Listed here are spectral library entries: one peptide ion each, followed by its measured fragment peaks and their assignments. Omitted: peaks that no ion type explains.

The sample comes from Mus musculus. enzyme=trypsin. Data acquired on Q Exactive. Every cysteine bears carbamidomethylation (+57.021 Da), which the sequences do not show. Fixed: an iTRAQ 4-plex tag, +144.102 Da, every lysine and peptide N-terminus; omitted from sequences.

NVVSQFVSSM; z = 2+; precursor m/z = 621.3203
104.053 9 (immonium M)
120.081 75 (immonium F)
150.058 57 (y1)
219.080 7 (y2-H2O)
237.090 43 (y2)
259.152 20 (b1)
306.111 11 (y3-H2O)
330.225 13 (a2)
358.220 53 (b2)
429.295 10 (a3)
457.289 78 (b3)
526.314 24 (b4-H2O)
544.320 21 (b4)
644.383 10 (a5)
654.370 66 (b5-H2O)
672.380 100 (b5)
791.454 21 (a6)
819.449 52 (b6)
918.509 14 (b7)
Confidence in the match: 0.99

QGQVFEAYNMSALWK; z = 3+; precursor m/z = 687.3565
102.055 19 (immonium E)
104.053 8 (immonium M)
120.081 38 (immonium F)
136.076 100 (immonium Y)
145.108 23 (cleaved tag)
159.092 24 (immonium W)
273.167 8 (b1)
274.186 16 (y1-NH3)
278.113 7 (internal YN)
291.214 90 (y1)
458.248 31 (b3)
477.294 57 (y2)
529.321 12 (a4)
557.316 49 (b4)
590.378 19 (y3)
661.417 15 (y4)
704.381 22 (b5)
748.448 25 (y5)
833.430 36 (b6)
904.462 42 (b7)
993.531 9 (y7)
1067.528 8 (b8)
1181.573 9 (b9)
Confidence in the match: 0.99

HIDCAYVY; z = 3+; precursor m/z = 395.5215
110.071 6 (immonium H)
133.043 8 (immonium C(cam))
136.076 100 (immonium Y)
145.108 10 (cleaved tag)
182.081 22 (y1)
255.644 7 (b3++)
281.148 2 (y2)
282.168 13 (b1)
335.658 6 (b4++)
510.280 23 (b3)
642.316 5 (a4)
670.310 10 (b4)
741.348 5 (b5)
Confidence in the match: 0.99